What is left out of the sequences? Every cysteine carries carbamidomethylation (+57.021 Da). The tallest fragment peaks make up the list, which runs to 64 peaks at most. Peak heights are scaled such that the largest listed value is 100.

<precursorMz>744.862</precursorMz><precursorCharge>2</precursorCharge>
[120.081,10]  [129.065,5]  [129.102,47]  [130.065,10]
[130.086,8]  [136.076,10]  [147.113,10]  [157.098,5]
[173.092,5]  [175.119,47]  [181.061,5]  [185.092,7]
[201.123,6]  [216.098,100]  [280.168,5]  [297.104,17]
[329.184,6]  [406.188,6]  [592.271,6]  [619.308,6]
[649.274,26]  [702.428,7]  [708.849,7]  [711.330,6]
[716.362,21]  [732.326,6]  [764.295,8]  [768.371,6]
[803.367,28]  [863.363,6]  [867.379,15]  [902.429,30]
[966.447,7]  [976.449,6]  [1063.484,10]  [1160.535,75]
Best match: TNIPSLVDNEACR
Chance of being right: 99%
Not ruled out: nothing close
Modified residues: only the fixed ones; Molecular formula: C60H101N19O23S; Share of listed intensity explained: 52%; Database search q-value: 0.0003
Peak assignments: 157.098 internal-PS-CO; 175.119 y1; 185.092 internal-PS; 201.123 internal-SL; 216.098 b2; 329.184 b3; 406.188 y3; 649.274 y5; 764.295 y6; 863.363 y7; 976.449 y8; 1063.484 y9; 1160.535 y10

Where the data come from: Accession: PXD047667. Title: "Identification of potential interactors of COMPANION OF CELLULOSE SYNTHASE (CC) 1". This sample is of Arabidopsis thaliana origin. Recorded for this sample: material: seedlings; time: 10 days growth; medium: liquid half-strength Murashige and Skoog with 1% sucrose; extract: microsomal fraction, anti-GFP immunoprecipitation. Digest: trypsin. Spectra were acquired by HCD fragmentation; the instrument was Q Exactive HF.